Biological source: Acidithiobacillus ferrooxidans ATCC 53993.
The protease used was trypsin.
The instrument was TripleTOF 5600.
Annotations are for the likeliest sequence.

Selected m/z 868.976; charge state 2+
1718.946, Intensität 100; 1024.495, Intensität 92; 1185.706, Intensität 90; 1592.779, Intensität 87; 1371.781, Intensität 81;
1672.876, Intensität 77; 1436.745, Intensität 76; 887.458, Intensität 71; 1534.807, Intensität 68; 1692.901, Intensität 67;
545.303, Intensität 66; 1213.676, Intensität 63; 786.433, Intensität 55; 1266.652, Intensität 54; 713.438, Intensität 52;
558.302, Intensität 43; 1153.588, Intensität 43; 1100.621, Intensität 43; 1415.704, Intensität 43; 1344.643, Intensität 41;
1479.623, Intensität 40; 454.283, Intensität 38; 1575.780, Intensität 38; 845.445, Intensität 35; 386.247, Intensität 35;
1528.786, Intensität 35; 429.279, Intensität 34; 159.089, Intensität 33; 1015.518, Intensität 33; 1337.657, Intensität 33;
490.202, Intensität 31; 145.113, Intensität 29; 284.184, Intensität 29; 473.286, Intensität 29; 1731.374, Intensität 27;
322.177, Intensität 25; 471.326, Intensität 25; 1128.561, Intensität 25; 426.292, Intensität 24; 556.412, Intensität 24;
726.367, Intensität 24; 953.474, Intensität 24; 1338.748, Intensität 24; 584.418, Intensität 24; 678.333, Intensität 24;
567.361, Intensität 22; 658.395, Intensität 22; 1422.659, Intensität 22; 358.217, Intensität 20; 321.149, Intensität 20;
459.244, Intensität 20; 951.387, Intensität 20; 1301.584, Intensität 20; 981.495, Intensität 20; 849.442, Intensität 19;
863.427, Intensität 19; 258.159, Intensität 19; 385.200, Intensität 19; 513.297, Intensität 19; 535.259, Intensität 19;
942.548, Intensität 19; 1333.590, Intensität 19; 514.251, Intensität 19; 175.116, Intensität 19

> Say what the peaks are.
  1185.706 a11
  1436.745 y13
  1213.676 b11
  1266.652 y11
  713.438 b5
  1100.621 b10
  454.283 b3-NH3
  159.089 immonium W
  1337.657 y12
  953.474 y8
  567.361 b4-NH3
  321.149 y2-NH3
  513.297 b9-H2O 2+
  942.548 b8
  175.116 y1

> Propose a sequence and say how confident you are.
(itraq4)-RVAIEAGTTGLWYR [confident]